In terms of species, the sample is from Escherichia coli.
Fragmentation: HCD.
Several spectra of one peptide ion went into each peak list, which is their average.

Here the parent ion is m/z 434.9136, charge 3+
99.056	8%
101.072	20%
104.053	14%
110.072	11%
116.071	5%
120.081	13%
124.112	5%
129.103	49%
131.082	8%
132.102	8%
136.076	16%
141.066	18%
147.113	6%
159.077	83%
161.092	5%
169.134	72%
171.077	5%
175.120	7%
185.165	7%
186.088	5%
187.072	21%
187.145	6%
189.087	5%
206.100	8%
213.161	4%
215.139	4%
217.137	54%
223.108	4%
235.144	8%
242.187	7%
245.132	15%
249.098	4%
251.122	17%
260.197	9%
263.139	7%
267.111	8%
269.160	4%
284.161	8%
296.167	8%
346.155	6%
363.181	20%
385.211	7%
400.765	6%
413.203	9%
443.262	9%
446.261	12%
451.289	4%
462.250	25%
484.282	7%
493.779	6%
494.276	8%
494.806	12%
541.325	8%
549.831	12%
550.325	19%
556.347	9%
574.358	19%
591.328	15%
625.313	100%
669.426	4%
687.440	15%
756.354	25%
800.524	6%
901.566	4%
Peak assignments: 101.072 = immonium Q, 132.102 = y1+, 159.077 = a2+, 187.072 = b2+, 242.187 = y2-H2O+, 260.197 = y2+, 400.765 = y7++, 443.262 = KGEK internal, 446.261 = y4+, 451.289 = y8++, 494.806 = y9++, 549.831 = y10-H2O++, 550.325 = y10-NH3++, 556.347 = y5-H2O+, 574.358 = y5+, 669.426 = y6-H2O+, 687.440 = y6+, 800.524 = y7+, 901.566 = y8+
ID: DAQSTLLKGEKL [0.99]
Mods: none; Elemental formula: C56H99N15O20; Share of listed intensity explained: 30%; Bond coverage: 9 of 11; Protein match: Inducible ornithine decarboxylase (speF, P24169); Residues whose order the peaks leave open: D1-A2, G9-E10